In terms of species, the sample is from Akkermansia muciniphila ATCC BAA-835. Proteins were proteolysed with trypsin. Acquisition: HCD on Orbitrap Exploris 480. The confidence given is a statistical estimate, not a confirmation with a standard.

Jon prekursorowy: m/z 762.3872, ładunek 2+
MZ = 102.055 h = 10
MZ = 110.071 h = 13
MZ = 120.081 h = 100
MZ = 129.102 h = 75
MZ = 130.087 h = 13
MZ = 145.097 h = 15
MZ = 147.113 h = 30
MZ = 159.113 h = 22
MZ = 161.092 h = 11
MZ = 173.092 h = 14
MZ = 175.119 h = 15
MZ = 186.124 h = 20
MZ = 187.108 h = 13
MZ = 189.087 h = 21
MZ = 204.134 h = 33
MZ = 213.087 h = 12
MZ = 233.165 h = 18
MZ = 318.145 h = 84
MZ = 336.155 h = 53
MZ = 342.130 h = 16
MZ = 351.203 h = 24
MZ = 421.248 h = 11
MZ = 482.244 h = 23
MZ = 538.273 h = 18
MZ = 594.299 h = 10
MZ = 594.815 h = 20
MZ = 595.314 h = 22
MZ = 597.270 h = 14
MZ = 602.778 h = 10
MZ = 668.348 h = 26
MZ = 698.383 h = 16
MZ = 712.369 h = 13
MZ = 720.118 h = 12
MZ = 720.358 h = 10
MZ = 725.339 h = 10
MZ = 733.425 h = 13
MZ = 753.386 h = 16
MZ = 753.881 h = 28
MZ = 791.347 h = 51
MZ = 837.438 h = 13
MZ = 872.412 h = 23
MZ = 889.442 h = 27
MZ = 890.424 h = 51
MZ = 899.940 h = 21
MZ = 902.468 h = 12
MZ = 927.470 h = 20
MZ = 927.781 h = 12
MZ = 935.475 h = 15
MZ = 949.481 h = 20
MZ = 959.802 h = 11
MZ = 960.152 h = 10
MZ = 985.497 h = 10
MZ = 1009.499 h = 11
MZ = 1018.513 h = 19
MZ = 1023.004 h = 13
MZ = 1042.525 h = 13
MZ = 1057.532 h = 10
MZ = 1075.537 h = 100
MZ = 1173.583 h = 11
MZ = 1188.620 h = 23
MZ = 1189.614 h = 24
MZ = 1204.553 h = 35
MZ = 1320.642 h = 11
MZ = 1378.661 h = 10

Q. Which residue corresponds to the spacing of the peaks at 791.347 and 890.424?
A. The spacing of 99.077 matches valine (V), whose residue mass is 99.068.

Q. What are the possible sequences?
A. TSFIGKVGHDMFGK 0.99

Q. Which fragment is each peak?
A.
* 110.07 = H immonium
* 120.08 = F immonium
* 129.10 = y1-H2O
* 130.09 = y1-NH3
* 147.11 = y1
* 161.09 = a2
* 186.12 = y2-H2O
* 187.11 = y2-NH3
* 189.09 = b2
* 204.13 = y2
* 318.15 = b3-H2O
* 336.16 = b3
* 351.20 = y3
* 482.24 = y4
* 538.27 = y10(2+)
* 594.82 = y11(2+)
* 595.31 = y11(2+) iso1
* 597.27 = y5
* 668.35 = y12(2+)
* 733.43 = b7
* 753.39 = precursor-H2O(2+)
* 753.88 = precursor-NH3(2+)
* 791.35 = y7
* 872.41 = y8-H2O
* 890.42 = y8
* 1018.51 = y9
* 1042.53 = b10
* 1057.53 = y10-H2O
* 1075.54 = y10
* 1173.58 = b11
* 1188.62 = y11
* 1189.61 = y11 iso1
* 1320.64 = b12